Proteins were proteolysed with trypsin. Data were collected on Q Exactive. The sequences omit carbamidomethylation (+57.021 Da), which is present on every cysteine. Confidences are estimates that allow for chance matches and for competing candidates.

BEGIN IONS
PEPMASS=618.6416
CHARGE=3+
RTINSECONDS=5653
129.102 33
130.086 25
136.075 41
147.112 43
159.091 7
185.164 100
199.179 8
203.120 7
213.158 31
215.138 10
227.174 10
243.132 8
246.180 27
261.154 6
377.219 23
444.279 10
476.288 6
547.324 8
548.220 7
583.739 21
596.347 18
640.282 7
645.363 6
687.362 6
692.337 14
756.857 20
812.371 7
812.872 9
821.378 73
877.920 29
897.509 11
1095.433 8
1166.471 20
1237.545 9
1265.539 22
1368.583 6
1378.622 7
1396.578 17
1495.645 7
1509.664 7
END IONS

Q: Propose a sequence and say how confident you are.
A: VLEEMREQYEAVMVK
Est. probability: 99%
Other contenders: none

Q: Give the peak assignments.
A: 129.10: y1-H2O; 130.09: y1-NH3; 136.08: imm. Y; 147.11: y1; 185.16: a2; 213.16: b2; 215.14: internal-LE-CO; 243.13: internal-LE; 246.18: y2; 377.22: y3; 476.29: y4; 547.32: y5; 692.34: y11²⁺; 756.86: y12²⁺; 812.37: y13-H2O²⁺; 812.87: y13-NH3²⁺; 821.38: y13²⁺; 877.92: y14²⁺; 1378.62: b11

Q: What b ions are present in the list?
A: b2 and b11.

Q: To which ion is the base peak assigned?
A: m/z 185.164 corresponds to a2, i.e. the first 2 residues (VL), charge 1+, minus CO.

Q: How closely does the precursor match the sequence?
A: The error is -1.8 ppm, given a calculated m/z of 618.6427.

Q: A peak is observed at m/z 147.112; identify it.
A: At m/z 147.112: y1, corresponding to the last residue (K), charge 1+.